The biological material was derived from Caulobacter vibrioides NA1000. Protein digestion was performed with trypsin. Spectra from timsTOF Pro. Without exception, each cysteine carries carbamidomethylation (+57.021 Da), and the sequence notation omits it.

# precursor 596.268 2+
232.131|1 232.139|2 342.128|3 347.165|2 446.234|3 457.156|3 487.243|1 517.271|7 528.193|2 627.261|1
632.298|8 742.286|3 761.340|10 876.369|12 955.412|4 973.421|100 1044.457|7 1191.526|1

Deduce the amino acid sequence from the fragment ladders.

Converting the precursor at m/z 596.268 (2+) to neutral mass gives 1190.521 Da.

y series, C-terminal residue first, counted from water plus a proton (19.018):
y2 232.139: +213.121 = a gap that may be G + R, or N + V (this step gives no order)
y3 347.165: +115.026 = D
y4 446.234: +99.069 = V
y5 517.271: +71.037 = A
y6 632.298: +115.027 = D
y7 761.340: +129.042 = E
y8 876.369: +115.029 = D
y9 973.421: +97.052 = P
y10 1044.457: +71.036 = A
The gap from the last y ion to the whole peptide (MH+) is 147.07, which corresponds to F

These steps get as far as FAPDEDAVD[213.121], leaving the gaps open.

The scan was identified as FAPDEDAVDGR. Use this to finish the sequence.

Gap 213.121 -> GR (213.123)
The whole peptide comes to 1190.520 Da, against 1190.521 measured.

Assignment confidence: confident
What each peak is:
| m/z | ion |
|---|---|
| 232.139 | y2 |
| 347.165 | y3 |
| 446.234 | y4 |
| 517.271 | y5 |
| 632.298 | y6 |
| 761.340 | y7 |
| 876.369 | y8 |
| 973.421 | y9 |
| 1044.457 | y10 |
| 955.412 | y9-H2O |
| 1191.526 | p |
| 342.128 | int(PDE) |
| 457.156 | int(PDED) |
| 528.193 | int(PDEDA) |
| 627.261 | int(PDEDAV) |